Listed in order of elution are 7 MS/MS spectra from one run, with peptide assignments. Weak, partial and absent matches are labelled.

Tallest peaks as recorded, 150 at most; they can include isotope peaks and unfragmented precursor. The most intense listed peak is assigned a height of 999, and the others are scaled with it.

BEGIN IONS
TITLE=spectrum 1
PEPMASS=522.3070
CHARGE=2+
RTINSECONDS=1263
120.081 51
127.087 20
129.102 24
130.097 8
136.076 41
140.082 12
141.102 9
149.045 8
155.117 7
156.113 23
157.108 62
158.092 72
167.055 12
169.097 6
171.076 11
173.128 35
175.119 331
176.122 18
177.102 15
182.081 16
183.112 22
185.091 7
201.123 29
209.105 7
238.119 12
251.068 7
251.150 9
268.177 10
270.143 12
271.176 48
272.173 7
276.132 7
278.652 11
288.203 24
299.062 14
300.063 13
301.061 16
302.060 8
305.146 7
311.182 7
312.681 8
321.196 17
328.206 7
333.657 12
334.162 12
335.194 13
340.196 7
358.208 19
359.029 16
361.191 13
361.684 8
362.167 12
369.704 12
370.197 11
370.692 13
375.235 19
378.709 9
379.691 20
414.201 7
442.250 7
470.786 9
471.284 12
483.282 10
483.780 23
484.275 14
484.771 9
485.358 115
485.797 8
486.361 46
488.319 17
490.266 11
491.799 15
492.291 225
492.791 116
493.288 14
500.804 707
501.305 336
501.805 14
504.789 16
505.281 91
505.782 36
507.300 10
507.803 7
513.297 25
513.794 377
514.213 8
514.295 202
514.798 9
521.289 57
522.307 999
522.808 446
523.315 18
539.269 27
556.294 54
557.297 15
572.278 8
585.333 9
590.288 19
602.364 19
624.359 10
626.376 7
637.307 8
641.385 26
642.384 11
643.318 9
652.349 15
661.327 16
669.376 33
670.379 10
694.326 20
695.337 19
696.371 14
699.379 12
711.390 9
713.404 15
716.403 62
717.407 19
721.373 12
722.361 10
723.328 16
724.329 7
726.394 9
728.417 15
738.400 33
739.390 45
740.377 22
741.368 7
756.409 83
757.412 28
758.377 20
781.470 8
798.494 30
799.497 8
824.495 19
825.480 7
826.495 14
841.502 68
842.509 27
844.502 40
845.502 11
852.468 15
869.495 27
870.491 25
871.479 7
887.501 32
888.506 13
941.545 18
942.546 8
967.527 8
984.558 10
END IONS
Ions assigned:
y1 +R	175.12
y2 +I	288.20
y3 +S	375.24
y4 +L	488.32
y5 +N	602.36
y6 +N	716.40
y7 +K[Carbamyl]	887.50
b2 +RK[Carbamyl]	328.21
b3 +N	442.25
b4 +N	556.29
b4^2	278.65
b5 +L	669.38
b5^2	335.19
b6 +S	756.41
b6^2	378.71
b7 +I	869.50
y1-H2O	157.11
y1-NH3	158.09
y2-NH3	271.18
y3-NH3	358.21
y5-NH3	585.33
y6-NH3	699.38
b2-NH3	311.18
b4-NH3	539.27
b5-NH3	652.35
b6-H2O	738.40
b6-NH3	739.39
b6-H2O^2	369.70
b6-NH3^2	370.20
b7-NH3	852.47
a5	641.39
a6	728.42
a7	841.50
prec-H2O^2	513.30
prec-NH3^2	513.79
prec^2	522.31
y1 M+1	176.12
prec-NH3^2 M+1	514.30
prec-NH3^2 M+2	514.80
prec^2 M+1	522.81
b4 M+1	557.30
a5 M+1	642.38
b5 M+1	670.38
y6 M+1	717.41
b6 M+1	757.41
a7 M+1	842.51
b7 M+1	870.49
y7 M+1	888.51
Call: RK[Carbamyl]NNLSIR
Confidence: 0.90
Mods: carbamylation on K2
Monoisotopic mass: 1042.5996 Da
Precursor mass error: -0.1 ppm
Bond coverage: 7 of 7

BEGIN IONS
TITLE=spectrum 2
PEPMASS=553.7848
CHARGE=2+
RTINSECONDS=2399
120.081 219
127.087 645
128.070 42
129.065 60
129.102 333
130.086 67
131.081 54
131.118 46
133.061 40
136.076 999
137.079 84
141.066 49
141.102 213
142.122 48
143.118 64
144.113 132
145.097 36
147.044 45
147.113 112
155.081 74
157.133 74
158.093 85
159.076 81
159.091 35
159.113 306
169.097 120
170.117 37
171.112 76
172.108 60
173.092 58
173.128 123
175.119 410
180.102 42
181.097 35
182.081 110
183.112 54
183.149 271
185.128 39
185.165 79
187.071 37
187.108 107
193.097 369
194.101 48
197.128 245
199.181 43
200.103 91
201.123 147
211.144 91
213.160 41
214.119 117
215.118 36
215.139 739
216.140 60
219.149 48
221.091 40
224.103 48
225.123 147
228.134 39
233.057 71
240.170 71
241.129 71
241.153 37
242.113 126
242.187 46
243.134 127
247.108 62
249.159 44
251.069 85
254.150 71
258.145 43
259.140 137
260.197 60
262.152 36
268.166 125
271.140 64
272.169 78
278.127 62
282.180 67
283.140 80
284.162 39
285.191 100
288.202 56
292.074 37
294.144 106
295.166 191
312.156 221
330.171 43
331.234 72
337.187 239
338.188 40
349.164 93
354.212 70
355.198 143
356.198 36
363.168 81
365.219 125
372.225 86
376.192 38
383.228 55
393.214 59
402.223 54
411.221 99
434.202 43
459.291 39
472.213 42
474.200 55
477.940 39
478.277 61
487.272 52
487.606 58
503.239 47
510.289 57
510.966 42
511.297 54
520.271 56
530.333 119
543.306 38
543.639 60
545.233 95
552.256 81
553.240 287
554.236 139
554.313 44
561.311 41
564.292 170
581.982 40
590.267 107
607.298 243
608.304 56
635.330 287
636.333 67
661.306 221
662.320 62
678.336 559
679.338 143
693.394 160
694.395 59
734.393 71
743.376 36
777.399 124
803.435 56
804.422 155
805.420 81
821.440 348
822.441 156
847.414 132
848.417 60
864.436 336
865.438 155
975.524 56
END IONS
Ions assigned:
y1 +R	175.12
y2 +C	278.13
y3 +A	349.16
y4 +K[+43.0058]	520.27
y5 +S	607.30
y6 +A	678.34
y7 +V	777.40
y8 +S	864.44
b2 +EL	243.13
y1-NH3	158.09
y4-NH3	503.24
y5-NH3	590.27
y6-NH3	661.31
y8-NH3	847.41
b2-H2O	225.12
b3-H2O	312.16
b4-H2O	411.22
a2	215.14
int SVA	258.15
a2 M+1	216.14
y5 M+1	608.30
y6 M+1	679.34
y8-NH3 M+1	848.42
y8 M+1	865.44
Call: ELSVASK[+43.0058]ACR
Confidence: 0.40

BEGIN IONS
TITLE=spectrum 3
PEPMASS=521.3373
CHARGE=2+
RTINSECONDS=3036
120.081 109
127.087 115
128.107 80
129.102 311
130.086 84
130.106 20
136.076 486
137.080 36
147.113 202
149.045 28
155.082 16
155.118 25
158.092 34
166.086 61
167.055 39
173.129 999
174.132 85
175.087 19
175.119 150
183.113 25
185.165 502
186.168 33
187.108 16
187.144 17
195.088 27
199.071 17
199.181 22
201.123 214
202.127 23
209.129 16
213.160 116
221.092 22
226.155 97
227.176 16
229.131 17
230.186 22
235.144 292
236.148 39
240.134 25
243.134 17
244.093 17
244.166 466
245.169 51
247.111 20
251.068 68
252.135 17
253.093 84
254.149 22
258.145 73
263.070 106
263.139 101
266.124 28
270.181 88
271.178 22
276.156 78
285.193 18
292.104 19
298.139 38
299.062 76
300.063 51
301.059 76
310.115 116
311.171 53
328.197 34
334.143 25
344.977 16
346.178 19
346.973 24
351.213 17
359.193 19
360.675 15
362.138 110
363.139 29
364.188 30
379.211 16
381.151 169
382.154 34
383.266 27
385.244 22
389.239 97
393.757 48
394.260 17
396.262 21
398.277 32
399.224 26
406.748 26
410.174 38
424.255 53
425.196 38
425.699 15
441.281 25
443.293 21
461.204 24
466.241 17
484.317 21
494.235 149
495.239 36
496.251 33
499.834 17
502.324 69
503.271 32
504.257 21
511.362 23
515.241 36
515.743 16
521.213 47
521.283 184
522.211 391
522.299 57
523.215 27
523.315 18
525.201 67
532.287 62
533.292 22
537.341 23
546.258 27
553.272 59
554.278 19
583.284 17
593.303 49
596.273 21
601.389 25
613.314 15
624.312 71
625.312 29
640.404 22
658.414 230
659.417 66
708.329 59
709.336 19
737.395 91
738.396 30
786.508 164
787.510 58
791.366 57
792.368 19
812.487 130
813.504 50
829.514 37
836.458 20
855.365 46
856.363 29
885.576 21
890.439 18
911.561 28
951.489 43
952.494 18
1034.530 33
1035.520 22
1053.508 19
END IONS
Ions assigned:
y1 +K	147.11
y2 +E	276.16
y3 +I	389.24
y4 +I	502.32
y5 +V	601.39
y6 +G	658.41
y7 +K	786.51
y7^2	393.76
y8 +V	885.58
y8^2	443.29
b4	441.28
y1-NH3	130.09
y2-H2O	258.15
y4-H2O	484.32
y6-H2O	640.40
y7-NH3^2	385.24
b4-NH3	424.26
a1	129.10
a1 M+1	130.11
y7^2 M+1	394.26
y6 M+1	659.42
y7 M+1	787.51
Call: [Carbamyl]-LVKGVIIEK
Confidence: 0.60
Alternatives: LVK[Carbamyl]GVIIEK (confidence 0.30)
The site of the modification is ambiguous.

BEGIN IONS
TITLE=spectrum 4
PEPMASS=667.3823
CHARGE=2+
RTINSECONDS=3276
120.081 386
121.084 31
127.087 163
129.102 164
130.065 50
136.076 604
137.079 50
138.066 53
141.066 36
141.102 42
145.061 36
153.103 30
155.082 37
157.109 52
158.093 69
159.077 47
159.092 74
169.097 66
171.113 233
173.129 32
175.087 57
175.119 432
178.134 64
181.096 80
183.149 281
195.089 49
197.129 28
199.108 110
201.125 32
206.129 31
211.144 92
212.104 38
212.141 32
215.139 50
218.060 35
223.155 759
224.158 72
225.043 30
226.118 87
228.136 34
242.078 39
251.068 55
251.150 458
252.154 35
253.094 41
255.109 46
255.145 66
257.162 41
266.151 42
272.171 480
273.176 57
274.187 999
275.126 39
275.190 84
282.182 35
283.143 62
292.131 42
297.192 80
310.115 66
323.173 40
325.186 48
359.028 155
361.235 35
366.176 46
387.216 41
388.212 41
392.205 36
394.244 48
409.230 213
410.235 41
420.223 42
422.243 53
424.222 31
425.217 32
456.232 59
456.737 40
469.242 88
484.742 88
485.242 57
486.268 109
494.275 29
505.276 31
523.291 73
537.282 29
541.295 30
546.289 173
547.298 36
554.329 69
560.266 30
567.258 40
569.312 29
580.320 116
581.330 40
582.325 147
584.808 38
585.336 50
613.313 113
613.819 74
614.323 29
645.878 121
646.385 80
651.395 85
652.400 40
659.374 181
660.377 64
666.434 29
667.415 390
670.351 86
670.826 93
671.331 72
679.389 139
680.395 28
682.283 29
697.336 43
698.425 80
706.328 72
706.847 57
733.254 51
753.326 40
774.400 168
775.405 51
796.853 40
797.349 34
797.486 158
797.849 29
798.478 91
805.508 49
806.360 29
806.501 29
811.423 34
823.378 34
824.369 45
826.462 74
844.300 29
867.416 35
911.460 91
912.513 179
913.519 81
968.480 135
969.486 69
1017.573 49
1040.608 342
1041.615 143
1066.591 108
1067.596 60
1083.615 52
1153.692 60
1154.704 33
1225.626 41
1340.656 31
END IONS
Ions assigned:
y1 +R	175.12
y2 +V	274.19
y4 +PD	486.27
y5 +V	585.34
y6 +L	698.43
y7 +V	797.49
y8 +D	912.51
y9 +K[Carbamyl]	1083.62
b2 +HI	251.15
b4 +K[Carbamyl]D	537.28
y1-H2O	157.11
y1-NH3	158.09
y2-NH3	257.16
y4-NH3	469.24
y9-NH3	1066.59
a2	223.16
a2 M+1	224.16
b2 M+1	252.15
y2 M+1	275.19
y8 M+1	913.52
y9-NH3 M+1	1067.60
Call: HIK[Carbamyl]DVLVPDVR
Confidence: 0.90
Mods: carbamylation on K3
Monoisotopic mass: 1332.7514 Da
Precursor mass error: -1.0 ppm
Bond coverage: 8 of 10

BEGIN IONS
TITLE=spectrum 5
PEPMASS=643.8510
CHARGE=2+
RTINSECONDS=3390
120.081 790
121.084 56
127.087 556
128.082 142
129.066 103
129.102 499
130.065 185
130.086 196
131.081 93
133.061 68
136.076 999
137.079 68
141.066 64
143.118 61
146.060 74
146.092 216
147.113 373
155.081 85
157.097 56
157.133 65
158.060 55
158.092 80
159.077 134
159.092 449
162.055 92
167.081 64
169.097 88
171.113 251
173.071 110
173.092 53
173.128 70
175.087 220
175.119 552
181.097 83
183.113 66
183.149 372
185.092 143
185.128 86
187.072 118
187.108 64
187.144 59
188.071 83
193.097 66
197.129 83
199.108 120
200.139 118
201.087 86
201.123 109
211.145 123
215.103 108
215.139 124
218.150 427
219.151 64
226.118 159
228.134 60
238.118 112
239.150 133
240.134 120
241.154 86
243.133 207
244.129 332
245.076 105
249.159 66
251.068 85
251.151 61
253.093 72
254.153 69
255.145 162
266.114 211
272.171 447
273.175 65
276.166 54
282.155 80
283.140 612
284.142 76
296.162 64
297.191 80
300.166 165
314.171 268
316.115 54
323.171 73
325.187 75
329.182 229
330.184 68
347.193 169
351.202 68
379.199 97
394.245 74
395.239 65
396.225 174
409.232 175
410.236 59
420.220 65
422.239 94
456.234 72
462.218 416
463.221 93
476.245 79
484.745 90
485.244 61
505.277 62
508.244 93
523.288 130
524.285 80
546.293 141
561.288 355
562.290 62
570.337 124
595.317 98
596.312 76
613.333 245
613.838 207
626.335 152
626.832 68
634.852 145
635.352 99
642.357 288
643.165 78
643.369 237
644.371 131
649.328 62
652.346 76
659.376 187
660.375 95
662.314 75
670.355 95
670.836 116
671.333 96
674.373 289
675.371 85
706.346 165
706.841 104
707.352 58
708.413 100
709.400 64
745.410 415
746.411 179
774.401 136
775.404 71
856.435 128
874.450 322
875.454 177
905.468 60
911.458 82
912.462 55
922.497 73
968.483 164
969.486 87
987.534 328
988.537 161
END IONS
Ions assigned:
y1 +K	147.11
y2 +A	218.15
y3 +E	347.19
y4 +D	462.22
y5 +V	561.29
y6 +L	674.37
y7 +A	745.41
y8 +E	874.45
y9 +L	987.53
b2 +QK[Carbamyl]	300.17
b5 +LEA	613.33
y1-H2O	129.10
y1-NH3	130.09
y2-H2O	200.14
y2-NH3	201.12
y3-H2O	329.18
y8-H2O	856.44
b2-H2O	282.16
b2-NH3	283.14
b3-H2O	395.24
b3-NH3	396.23
b5-H2O	595.32
b8-H2O	922.50
a2	272.17
prec-H2O^2	634.85
int LEA-H2O	296.16
int LEA	314.17
int DEA	316.12
y2 M+1	219.15
a2 M+1	273.18
b2-NH3 M+1	284.14
y3-H2O M+1	330.18
y4 M+1	463.22
y5 M+1	562.29
prec-H2O^2 M+1	635.35
y6 M+1	675.37
y7 M+1	746.41
y8 M+1	875.45
y9 M+1	988.54
Call: QK[Carbamyl]LEALVDEAK
Confidence: 0.90
Mods: carbamylation on K2
Monoisotopic mass: 1285.6878 Da
Precursor mass error: -0.3 ppm
Bond coverage: 9 of 10

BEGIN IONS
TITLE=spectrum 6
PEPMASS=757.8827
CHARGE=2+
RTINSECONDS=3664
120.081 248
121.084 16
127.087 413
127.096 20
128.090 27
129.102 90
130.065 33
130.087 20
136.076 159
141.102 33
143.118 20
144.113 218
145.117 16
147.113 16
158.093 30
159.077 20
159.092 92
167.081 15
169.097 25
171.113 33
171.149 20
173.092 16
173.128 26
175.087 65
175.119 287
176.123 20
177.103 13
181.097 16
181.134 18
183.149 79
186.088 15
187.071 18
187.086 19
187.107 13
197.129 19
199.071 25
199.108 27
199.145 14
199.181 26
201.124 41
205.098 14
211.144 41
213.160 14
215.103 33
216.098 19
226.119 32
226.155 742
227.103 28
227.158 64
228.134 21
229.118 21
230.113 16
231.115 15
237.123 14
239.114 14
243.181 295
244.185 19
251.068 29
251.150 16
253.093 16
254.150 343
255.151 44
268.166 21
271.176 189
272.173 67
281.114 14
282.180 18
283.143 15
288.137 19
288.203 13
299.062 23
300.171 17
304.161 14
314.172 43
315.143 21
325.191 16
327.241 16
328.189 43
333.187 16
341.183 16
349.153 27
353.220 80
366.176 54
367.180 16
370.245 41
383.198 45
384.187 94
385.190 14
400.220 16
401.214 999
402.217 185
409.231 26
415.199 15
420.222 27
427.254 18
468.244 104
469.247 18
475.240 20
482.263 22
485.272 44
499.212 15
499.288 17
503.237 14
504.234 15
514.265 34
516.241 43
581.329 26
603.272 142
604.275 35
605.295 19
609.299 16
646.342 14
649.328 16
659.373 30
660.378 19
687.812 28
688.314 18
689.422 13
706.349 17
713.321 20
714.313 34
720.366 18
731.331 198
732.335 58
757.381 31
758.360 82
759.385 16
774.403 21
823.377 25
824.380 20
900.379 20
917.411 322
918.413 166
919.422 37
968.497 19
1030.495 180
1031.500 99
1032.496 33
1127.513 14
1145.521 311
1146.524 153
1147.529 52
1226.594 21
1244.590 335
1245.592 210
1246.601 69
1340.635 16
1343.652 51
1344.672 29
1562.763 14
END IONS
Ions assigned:
y1 +R	175.12
y2 +E	304.16
y3 +P	401.21
y4 +D	516.24
y5 +S	603.27
y6 +Q	731.33
y7 +W	917.41
y8 +L	1030.50
y9 +D	1145.52
y10 +V	1244.59
y11 +V	1343.65
b2 +K[Carbamyl]V	271.18
b3 +V	370.25
b4 +D	485.27
y1-NH3	158.09
y3-NH3	384.19
y4-NH3	499.21
y6-H2O	713.32
y7-NH3	900.38
y9-H2O	1127.51
b2-NH3	254.15
b3-NH3	353.22
b4-NH3	468.24
b5-NH3	581.33
a1	144.11
a2	243.18
int VV-CO	171.15
int VD-CO	187.11
int PE-CO	199.11
int VV	199.15
int DL-CO	201.12
int VD	215.10
int QS	216.10
int PE	227.10
int DL	229.12
int LW	300.17
int VVD	314.17
int WQ	315.14
int VDL	328.19
int DLW	415.20
int VVDL	427.25
int VDLW	514.27
immonium W	159.09
a1 M+1	145.12
y1 M+1	176.12
a2 M+1	244.19
b2-NH3 M+1	255.15
y3-NH3 M+1	385.19
y3 M+1	402.22
b4-NH3 M+1	469.25
y5 M+1	604.28
y6 M+1	732.34
y7 M+1	918.41
y7 M+2	919.42
y8 M+1	1031.50
y8 M+2	1032.50
y9 M+1	1146.52
y9 M+2	1147.53
y10 M+1	1245.59
y10 M+2	1246.60
Call: K[Carbamyl]VVDLWQSDPER
Confidence: 0.85
Mods: carbamylation on K1
Monoisotopic mass: 1513.7525 Da
Precursor mass error: -1.1 ppm
Bond coverage: 11 of 11

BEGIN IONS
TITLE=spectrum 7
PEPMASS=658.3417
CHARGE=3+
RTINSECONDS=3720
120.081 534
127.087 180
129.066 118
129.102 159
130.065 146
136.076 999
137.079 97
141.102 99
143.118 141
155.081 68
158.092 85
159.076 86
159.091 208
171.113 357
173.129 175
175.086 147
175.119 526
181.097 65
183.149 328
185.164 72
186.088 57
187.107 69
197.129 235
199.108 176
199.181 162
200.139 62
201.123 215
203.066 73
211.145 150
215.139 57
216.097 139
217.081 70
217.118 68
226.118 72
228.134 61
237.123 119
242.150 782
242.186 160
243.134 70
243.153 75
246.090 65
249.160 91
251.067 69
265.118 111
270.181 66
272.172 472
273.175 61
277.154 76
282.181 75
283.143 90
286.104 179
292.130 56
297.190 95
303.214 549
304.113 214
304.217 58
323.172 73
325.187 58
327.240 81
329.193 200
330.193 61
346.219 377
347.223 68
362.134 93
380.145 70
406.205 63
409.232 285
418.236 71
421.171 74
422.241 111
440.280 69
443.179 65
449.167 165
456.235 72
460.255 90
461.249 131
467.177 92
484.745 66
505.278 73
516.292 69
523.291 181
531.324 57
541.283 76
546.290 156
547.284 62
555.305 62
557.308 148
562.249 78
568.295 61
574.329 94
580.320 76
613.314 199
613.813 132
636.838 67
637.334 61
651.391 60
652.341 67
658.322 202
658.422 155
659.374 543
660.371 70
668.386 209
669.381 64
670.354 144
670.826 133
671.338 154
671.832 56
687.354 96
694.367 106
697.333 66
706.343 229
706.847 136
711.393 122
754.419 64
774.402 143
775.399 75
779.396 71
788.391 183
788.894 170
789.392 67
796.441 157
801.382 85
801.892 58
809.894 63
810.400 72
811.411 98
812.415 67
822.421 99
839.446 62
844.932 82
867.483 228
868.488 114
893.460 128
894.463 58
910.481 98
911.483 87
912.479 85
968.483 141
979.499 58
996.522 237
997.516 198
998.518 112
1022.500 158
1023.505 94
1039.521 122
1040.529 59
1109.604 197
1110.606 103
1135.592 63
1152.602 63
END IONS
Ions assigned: nothing assigned
Call: not identified

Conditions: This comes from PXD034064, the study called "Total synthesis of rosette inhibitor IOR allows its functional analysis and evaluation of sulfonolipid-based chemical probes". Protease used: trypsin.